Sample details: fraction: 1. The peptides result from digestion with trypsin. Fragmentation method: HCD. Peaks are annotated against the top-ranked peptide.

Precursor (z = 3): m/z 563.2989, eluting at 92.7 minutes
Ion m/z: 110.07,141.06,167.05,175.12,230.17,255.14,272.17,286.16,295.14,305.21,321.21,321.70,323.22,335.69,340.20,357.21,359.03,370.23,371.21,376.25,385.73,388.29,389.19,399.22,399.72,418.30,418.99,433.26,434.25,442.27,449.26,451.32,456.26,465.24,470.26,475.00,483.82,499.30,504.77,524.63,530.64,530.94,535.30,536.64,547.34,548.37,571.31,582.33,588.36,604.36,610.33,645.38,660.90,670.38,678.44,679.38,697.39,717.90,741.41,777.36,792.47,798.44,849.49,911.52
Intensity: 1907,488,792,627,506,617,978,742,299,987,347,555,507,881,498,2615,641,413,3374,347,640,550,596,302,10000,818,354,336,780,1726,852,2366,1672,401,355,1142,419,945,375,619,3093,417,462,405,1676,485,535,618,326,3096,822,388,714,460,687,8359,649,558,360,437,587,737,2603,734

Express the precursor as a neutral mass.
1686.875 Da, i.e. (m/z − 1.00728) × 3.

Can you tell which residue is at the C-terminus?
Residue: arginine (R).

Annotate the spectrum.
y1 = 175.12; y2 = 272.17; y4 = 499.30; y6 = 777.36; y6++ = 389.19; b1 = 418.30; b2 = 547.34; b3 = 604.36; b4 = 741.41; b4++ = 371.21; b5 = 798.44; b5++ = 399.72; b6 = 911.52; b6++ = 456.26; y2-NH3 = 255.14; y5-H3PO4 = 582.33; y6-H3PO4 = 679.38; y6-H3PO4++ = 340.20; y7-H3PO4 = 792.47; y8-H3PO4 = 849.49; precursor-H3PO4+++ = 530.64; imm. H = 110.07; cleaved tag = 305.21

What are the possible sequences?
(tmtpro)-LEGHGLPT(ph)NLPR (0.99)